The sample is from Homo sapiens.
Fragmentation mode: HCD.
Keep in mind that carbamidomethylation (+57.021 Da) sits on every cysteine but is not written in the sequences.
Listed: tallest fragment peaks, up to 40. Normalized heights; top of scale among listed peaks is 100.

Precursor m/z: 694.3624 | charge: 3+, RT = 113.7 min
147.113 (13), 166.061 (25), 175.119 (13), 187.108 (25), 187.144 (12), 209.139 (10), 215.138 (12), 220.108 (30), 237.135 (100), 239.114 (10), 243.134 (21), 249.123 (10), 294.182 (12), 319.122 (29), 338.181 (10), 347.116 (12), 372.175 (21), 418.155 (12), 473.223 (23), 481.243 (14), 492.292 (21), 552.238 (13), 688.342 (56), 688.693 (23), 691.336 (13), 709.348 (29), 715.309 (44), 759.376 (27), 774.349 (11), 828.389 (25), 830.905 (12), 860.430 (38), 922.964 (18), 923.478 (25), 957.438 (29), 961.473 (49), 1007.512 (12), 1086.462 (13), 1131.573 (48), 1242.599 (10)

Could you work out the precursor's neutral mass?
The expression (m/z − 1.00728) × 3 evaluates to 2080.065 Da.

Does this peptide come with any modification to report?
Negative.

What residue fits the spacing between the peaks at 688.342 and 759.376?
The gap equals 71.034 and corresponds to alanine (A), which has a residue mass of 71.037.

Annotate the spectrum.
y1 (147.113), y2 (294.182), y5 (688.342), y6 (759.376), y7 (860.430), y8 (961.473), y8^2 (481.243), y10 (1131.573), y16^2 (922.964), b2 (237.135), b3 (338.181), b6 (709.348), b9 (1007.512), y11-NH3 (1242.599), b6-H2O (691.336), a2 (209.139), precursor-NH3^3 (688.693), internal-TI-CO (187.144), internal-TI (215.138), internal-HT (239.114), internal-IE (243.134), internal-IEE (372.175), internal-TIEE (473.223)

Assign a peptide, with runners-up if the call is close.
* VHTIEEIQGLTTAHEQFK	0.99

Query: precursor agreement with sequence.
+3.1 ppm, based on a calculated m/z of 694.3602.